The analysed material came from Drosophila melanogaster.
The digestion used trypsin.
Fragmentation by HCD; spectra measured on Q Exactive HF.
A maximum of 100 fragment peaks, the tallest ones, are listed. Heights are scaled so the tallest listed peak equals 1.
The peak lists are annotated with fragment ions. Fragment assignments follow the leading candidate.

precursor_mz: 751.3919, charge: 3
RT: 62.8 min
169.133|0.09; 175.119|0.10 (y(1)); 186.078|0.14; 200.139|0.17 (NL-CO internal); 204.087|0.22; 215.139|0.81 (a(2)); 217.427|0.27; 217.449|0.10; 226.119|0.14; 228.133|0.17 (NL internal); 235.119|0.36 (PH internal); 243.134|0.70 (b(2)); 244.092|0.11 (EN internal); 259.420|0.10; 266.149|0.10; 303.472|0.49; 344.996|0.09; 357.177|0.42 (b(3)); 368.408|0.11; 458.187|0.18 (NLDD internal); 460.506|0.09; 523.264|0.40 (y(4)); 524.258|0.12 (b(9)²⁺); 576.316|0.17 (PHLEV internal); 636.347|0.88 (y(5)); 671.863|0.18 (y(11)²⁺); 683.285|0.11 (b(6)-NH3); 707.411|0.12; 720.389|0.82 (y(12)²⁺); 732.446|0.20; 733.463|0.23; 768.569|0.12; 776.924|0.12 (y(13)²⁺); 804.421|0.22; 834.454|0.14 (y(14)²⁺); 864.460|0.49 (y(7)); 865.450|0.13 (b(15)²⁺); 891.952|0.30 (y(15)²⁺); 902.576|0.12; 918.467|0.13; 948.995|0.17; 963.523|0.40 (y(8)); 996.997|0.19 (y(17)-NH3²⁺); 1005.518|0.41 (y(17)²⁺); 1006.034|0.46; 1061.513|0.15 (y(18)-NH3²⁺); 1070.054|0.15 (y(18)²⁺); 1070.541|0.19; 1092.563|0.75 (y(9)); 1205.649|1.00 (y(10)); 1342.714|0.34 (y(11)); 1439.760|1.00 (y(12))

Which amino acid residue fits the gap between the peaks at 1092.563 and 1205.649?
The spacing comes out at 113.086. That corresponds to leucine or isoleucine (L/I), residue mass 113.084.

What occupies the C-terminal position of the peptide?
Arginine [R].

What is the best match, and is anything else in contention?
IENLDDLPHLEVLDISFNR
Estimated probability: 99%
Other contenders: none